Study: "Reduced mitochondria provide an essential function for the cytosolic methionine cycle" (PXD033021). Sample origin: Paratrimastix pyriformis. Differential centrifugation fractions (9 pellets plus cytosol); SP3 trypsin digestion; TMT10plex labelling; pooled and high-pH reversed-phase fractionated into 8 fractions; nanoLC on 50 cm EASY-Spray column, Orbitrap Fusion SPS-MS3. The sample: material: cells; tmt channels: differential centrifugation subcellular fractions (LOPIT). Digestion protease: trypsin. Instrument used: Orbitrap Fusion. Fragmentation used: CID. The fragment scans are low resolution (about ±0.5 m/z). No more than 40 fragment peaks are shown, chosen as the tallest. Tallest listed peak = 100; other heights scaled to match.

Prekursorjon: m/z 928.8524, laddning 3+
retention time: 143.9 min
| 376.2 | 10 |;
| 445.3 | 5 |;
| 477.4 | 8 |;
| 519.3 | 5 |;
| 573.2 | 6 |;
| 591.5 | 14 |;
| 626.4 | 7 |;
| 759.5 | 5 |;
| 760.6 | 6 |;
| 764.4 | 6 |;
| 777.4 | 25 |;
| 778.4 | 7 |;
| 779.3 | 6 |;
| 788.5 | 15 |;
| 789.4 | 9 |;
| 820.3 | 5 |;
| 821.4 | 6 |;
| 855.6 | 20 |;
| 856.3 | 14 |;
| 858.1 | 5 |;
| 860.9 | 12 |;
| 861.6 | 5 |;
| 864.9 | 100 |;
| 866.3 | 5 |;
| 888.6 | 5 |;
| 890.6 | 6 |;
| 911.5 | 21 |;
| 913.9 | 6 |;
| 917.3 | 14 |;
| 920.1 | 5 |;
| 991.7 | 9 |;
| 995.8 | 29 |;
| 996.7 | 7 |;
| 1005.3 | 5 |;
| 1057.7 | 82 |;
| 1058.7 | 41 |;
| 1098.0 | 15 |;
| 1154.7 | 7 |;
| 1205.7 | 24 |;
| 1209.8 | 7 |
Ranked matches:
#1 (+229.16)-IVALSQTDPPPQVSMTLWNTK(+229.16) [99%]
Modifications: a TMT 6/10/11-plex tag on the N-terminus and a TMT 6/10/11-plex tag on K21
Formula: C120[13C]8H208N28[15N]2O36S
Monoisotopic mass: 2783.5297 Da
Precursor mass error: +2.0 ppm
Explained intensity: 68%
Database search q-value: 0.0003
Protein: Uncharacterized protein (PAPYR_7714, A0ABQ8UJC3)
Precursor neutral mass: 2783.535 Da
Ions assigned:
y13++ 864.9
b8 1057.7
b8 13C 1058.7
b17-H2O++ 995.8
y4 777.4
y13-H2O++ 855.6
b13++ 788.5
b18++ 1098.0
y3 591.5
y1 376.2
y6 991.7
y2 477.4
y8 1209.8
y4 13C 778.4
y4-NH3 760.6
y5 890.6
y4-H2O 759.5
b15-H2O++ 888.6